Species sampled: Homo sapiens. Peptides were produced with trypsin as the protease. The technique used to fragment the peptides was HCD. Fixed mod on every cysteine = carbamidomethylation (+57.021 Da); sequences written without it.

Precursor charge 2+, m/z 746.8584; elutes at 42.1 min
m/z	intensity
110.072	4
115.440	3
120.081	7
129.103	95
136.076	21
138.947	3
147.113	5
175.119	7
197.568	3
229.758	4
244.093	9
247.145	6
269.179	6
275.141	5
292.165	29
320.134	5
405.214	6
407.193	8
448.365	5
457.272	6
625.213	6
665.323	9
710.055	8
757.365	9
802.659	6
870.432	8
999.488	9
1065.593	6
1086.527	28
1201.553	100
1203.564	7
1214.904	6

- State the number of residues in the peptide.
  Residues: 12.

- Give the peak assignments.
  175.12 y1 +R | 757.37 y6 | 999.49 y8 +EI | 1086.53 y9 +S | 1201.55 y10 +N(+0.98) | 665.32 y11++ +K | 292.17 b2 +YK | 407.19 b3 +N(+0.98) | 275.14 b2-NH3 | 120.08 imm(F) | 136.08 imm(Y)

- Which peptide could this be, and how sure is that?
  * YKN(+0.98)SEINFSFSR, 0.99

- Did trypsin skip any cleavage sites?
  The enzyme failed to cut after K2, giving a count of 1.

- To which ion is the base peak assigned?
  m/z 1201.553: y10, the last 10 residues (NSEINFSFSR), charge 1+.